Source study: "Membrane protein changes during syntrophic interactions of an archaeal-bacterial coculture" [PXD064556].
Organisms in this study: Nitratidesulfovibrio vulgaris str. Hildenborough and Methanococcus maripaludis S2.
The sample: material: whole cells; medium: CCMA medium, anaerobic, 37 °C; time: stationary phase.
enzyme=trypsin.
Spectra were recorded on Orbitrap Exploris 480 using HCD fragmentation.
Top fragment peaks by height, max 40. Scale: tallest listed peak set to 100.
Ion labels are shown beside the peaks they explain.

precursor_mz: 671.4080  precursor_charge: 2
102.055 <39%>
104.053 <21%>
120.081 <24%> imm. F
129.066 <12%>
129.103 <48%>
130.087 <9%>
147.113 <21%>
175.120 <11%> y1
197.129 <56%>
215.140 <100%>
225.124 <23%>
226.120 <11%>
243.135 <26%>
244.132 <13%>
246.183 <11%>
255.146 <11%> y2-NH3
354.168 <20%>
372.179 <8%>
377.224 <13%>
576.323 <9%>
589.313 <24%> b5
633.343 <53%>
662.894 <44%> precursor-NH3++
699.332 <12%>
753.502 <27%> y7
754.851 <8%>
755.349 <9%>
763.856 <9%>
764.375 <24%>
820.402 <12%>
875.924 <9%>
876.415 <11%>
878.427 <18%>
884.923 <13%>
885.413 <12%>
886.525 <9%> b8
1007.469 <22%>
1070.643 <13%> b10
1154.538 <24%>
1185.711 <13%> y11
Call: RFVADLALLAPR
Match confidence: 0.90
Close rivals: none
PTMs: none
Precursor mass error: +6.4 ppm
Intensity explained: 21%
From protein: AhpF family protein/thioredoxin reductase (DVU_0283, Q72FD1)
Species: Nitratidesulfovibrio vulgaris
Neutral mass: 1340.801 Da
Probably co-isolated: EIELEDKFENMGAQMVK (3+), giving 147.113 is y1; 243.135 is b2; 246.183 is y2; 372.179 is b3; 377.224 is y3; 576.323 is y5; 633.343 is y6; 878.427 is y8; 1007.469 is y9; 1154.538 is y10